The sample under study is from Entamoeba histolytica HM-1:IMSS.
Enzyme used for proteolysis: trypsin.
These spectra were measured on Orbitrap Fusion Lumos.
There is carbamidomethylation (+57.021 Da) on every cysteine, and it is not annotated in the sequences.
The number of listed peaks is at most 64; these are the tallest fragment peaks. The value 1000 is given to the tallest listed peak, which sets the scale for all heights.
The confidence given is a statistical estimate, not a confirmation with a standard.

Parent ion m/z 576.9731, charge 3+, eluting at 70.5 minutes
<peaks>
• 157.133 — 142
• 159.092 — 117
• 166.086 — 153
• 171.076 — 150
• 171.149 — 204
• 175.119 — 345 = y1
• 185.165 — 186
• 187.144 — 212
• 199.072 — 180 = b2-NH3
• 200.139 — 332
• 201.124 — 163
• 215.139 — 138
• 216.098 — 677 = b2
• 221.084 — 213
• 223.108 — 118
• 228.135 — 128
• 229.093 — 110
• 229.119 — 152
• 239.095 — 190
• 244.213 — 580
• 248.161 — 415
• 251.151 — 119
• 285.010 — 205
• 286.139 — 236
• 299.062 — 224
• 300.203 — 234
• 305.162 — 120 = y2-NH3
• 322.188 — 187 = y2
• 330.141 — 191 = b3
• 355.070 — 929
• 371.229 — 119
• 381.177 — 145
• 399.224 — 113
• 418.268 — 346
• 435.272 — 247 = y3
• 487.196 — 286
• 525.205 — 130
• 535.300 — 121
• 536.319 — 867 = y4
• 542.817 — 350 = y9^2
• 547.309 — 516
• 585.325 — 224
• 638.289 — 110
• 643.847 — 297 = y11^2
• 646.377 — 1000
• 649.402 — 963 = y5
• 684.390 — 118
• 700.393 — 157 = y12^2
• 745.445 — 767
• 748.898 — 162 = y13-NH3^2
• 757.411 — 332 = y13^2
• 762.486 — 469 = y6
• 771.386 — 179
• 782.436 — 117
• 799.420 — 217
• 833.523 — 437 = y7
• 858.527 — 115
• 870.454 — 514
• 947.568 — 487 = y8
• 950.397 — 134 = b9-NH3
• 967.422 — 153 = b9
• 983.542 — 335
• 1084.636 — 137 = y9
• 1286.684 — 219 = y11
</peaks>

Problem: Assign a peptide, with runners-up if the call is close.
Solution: TNNISDHNALLTIFR (high, 99%)
Likely co-fragmented peptide: LKEDVVDALVVEGITK, charge 3, m/z 576.67; its peaks: y2 (248.161), b3 (371.229), y4 (418.268), y5 (547.309), b5 (585.325), y6 (646.377), b6 (684.390), y7 (745.445), b7 (799.420), y8 (858.527), b8 (870.454), b9 (983.542)